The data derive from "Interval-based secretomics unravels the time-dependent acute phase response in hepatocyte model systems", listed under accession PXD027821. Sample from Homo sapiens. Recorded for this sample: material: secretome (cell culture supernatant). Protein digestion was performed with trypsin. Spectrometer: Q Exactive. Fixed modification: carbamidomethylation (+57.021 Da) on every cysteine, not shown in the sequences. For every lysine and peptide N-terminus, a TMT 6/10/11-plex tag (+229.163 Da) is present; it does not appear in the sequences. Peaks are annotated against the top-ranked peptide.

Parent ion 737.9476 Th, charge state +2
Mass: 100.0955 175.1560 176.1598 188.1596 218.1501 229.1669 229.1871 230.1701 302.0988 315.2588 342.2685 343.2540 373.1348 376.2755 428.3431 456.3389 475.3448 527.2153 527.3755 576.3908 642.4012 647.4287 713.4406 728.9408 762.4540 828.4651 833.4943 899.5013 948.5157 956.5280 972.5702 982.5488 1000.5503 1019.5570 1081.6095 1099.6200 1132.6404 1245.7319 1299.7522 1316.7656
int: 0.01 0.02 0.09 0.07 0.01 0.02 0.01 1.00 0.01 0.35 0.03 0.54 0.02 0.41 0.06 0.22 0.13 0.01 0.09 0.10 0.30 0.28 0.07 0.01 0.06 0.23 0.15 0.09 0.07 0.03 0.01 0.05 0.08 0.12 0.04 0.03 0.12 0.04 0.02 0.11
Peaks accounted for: {"376.28": "y1 +K", "475.34": "y2 +V", "576.39": "y3 +T", "647.43": "y4 +A", "762.45": "y5 +D", "833.49": "y6 +A", "948.52": "y7 +D", "1019.56": "y8 +A", "1132.64": "y9 +I", "343.25": "b1 +I", "456.34": "b2 +I", "527.38": "b3 +A", "642.40": "b4 +D", "713.44": "b5 +A", "828.47": "b6 +D", "899.50": "b7 +A", "1000.55": "b8 +T", "1099.62": "b9 +V", "982.55": "b8-18", "1081.61": "b9-18", "315.26": "a1", "428.34": "a2", "728.94": "prec-18^2", "302.10": "int DAD", "373.13": "int ADAD", "230.17": "intact tag"}
Best hit: IIADADATVK [secure, 99%]
Modifications: only the fixed ones
Elemental formula: C60[13C]8H117N13[15N]2O20
Mass error: -0.1 ppm
Share of listed intensity explained: 90%
Bonds covered: 9 of 9
Neutral mass: 1473.881 Da
Order taken from the database: none